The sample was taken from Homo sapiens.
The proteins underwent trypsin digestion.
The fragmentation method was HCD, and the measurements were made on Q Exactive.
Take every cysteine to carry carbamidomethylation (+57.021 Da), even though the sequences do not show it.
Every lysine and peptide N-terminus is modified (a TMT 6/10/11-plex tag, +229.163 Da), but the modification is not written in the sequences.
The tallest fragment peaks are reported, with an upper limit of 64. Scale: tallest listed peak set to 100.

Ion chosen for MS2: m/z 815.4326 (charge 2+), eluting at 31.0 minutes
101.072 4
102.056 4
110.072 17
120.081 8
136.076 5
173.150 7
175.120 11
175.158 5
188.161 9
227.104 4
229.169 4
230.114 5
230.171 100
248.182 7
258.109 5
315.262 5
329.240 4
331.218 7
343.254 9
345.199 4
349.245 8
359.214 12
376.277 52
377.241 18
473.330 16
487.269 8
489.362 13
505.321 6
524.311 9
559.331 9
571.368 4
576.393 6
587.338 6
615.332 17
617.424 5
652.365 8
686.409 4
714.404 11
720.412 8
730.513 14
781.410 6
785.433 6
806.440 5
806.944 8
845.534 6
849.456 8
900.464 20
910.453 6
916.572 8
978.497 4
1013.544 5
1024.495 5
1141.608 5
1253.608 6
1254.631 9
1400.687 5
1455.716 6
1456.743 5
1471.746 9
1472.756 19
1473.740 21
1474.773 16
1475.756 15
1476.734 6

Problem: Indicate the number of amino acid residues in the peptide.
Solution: 9 residues long.

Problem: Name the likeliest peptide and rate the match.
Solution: FFQEENTEK
Reliability: secure, 99%

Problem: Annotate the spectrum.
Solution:
  101.072 imm Q
  102.056 imm E
  120.081 imm F
  230.171 tag ion
  349.245 a1
  376.277 y1
  377.241 b1
  505.321 y2
  524.311 b2
  652.365 b3
  720.412 y4
  781.410 b4
  849.456 y5
  910.453 b5
  978.497 y6
  1024.495 b6

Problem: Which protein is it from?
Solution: 26S proteasome non-ATPase regulatory subunit 12 (PSMD12, O00232), residues 213 to 221.

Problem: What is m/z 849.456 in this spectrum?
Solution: m/z 849.456: y5, the last 5 residues (ENTEK), charge 1+.

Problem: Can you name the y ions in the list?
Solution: y1, y2, y4, y5 and y6.